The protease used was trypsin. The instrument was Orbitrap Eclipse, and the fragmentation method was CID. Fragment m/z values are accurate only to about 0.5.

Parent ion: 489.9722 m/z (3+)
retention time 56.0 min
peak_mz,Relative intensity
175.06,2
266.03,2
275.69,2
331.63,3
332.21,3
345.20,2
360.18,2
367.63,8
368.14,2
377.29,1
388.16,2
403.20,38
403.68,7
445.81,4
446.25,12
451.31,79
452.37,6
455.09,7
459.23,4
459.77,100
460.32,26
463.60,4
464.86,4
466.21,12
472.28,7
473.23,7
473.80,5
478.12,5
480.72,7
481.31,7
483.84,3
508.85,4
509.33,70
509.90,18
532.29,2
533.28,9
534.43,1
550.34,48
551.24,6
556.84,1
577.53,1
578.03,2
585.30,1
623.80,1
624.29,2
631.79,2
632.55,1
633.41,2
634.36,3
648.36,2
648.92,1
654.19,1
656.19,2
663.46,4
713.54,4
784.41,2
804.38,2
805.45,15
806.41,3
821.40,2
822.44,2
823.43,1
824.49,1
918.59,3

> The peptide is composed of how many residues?
Residue count: 8.

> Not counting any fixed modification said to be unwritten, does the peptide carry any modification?
Yes, specifically a TMTpro tag on the N-terminus and a TMTpro tag on K8.

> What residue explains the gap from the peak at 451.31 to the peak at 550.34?
The gap equals 99.03 and corresponds to valine (V), which has a residue mass of 99.07.

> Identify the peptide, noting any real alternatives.
  (+304.21)-ATQEALVK(+304.21), 99%

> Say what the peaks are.
- 275.69: y2²⁺
- 367.63: b4²⁺ or y4²⁺
- 403.20: b5²⁺
- 451.31: y1
- 452.37: y1 13C
- 459.23: b2-H2O
- 459.77: b6²⁺
- 509.33: b7²⁺
- 533.28: y2-NH3
- 534.43: y2-NH3 13C
- 550.34: y2
- 551.24: y2 13C
- 663.46: y3
- 805.45: b5
- 806.41: b5 13C
- 918.59: b6

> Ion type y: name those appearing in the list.
y1, y2 and y3.

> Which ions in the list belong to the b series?
b5, b6 and b7.

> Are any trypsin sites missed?
No site was missed.

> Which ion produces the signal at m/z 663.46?
m/z 663.46 is assigned as y3, that is, the last 3 residues (LVK), charge 1+.